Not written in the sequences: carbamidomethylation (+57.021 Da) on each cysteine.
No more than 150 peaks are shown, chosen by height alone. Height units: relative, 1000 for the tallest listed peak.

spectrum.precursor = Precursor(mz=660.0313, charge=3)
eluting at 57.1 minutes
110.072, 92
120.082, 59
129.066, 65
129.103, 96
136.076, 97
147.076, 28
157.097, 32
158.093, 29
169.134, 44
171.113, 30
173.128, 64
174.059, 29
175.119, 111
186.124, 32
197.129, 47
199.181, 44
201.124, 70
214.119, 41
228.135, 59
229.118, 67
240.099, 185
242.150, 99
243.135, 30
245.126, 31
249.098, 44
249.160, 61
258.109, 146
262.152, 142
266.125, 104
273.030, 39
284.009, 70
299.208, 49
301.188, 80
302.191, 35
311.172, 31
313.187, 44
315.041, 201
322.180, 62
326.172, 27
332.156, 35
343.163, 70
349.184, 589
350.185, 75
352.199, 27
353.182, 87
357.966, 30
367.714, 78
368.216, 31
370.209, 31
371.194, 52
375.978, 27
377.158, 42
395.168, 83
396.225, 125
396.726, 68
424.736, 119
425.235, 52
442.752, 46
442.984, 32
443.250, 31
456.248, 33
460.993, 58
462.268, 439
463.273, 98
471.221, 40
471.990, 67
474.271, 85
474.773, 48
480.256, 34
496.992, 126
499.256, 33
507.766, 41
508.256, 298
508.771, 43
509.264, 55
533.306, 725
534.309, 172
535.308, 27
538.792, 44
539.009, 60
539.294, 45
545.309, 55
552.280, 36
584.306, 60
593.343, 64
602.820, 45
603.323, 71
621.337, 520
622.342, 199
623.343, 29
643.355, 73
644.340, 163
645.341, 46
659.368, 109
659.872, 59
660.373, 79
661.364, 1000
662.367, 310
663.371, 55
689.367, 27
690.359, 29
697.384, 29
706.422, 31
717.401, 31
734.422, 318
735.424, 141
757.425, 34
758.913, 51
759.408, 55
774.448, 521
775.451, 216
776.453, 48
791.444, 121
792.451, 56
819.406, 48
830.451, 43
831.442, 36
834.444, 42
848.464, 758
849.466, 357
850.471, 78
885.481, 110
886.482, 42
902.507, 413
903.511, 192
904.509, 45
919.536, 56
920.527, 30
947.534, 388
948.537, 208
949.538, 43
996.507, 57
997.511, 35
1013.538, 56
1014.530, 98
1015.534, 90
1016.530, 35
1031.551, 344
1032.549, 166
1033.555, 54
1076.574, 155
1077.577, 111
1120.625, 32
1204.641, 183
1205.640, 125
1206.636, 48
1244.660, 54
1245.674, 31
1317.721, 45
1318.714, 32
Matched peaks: 848.46 (b8); 533.31 (y5); 349.18 (y3); 774.45 (y7); 621.34 (b5); 462.27 (y4); 902.51 (y8); 947.53 (b9); 849.47 (b8 isotope); 1031.55 (y9); 734.42 (b6); 508.26 (b4); 775.45 (y7 isotope); 948.54 (b9 isotope); 622.34 (b5 isotope); 903.51 (y8 isotope); 240.10 (int QE-H2O); 1204.64 (b11); 534.31 (y5 isotope); 1032.55 (y9 isotope); 644.34 (y6-NH3); 1076.57 (b10); 258.11 (int QE); 262.15 (y2); 735.42 (b6 isotope); 396.23 (b7 2+); 1205.64 (b11 isotope); 791.44 (b7); 424.74 (b8 2+); 175.12 (y1); 1077.58 (b10 isotope); 885.48 (y8-NH3); 266.13 (b2); 242.15 (int QL); 1014.53 (y9-NH3); 463.27 (y4 isotope); 129.10 (int GV-CO); 110.07 (imm H); 1015.53 (y9-NH3 isotope); 353.18 (int QEL-H2O); 474.27 (b9 2+); 395.17 (b3); 850.47 (b8 2nd isotope); 367.71 (b6 2+); 350.19 (y3 isotope); 643.36 (y6-H2O); 603.32 (b5-H2O); 343.16 (int GGVE); 201.12 (int LS); 396.73 (b7 2+ isotope); 229.12 (int VE); 173.13 (int LS-CO); 593.34 (a5); 322.18 (y6-H2O 2+); 228.14 (int LGG); 792.45 (b7 isotope); 919.54 (a9); 1013.54 (y9-H2O); 759.41 (b14 2+ isotope); 1033.56 (y9 2nd isotope); 1244.66 (y12); 425.24 (b8 2+ isotope); 371.19 (int QEL); 758.91 (b14 2+); 1206.64 (b11 2nd isotope); 474.77 (b9 2+ isotope); 776.45 (y7 2nd isotope); 645.34 (y6-NH3 isotope); 442.75 (y8-H2O 2+); 539.29 (b10 2+ isotope); 904.51 (y8 2nd isotope); 602.82 (b11 2+); 1317.72 (b12); 249.10 (b2-NH3); 538.79 (b10 2+); 313.19 (int LQA); 830.45 (b8-H2O); 949.54 (b9 2nd isotope); 377.16 (b3-H2O); 886.48 (y8-NH3 isotope); 507.77 (y9-NH3 2+); 214.12 (int GGV); 831.44 (b8-NH3); 332.16 (y3-NH3); 1016.53 (y9-NH3 2nd isotope); 757.43 (y7-NH3); 480.26 (a4); 499.26 (int EQLQ); 157.10 (int GV); 1318.71 (b12 isotope); 368.22 (b6 2+ isotope); 706.42 (a6); 717.40 (b6-NH3); 370.21 (int QLQ); 443.25 (y8-H2O 2+ isotope); 245.13 (y2-NH3); 1245.67 (y12 isotope); 311.17 (b5 2+); 171.11 (int LG); 243.14 (int EL); 158.09 (y1-NH3); 623.34 (b5 2nd isotope); 535.31 (y5 2nd isotope)
Best candidate: HQELILGGVEQLQALSSR
Confidence in the match: very high, 99%
Also possible: none
Chemical formula: C85H144N26O28 | Mass error: +3.9 ppm | Organism: Homo sapiens

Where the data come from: Biological source: Homo sapiens. MS2 fragmentation method: HCD.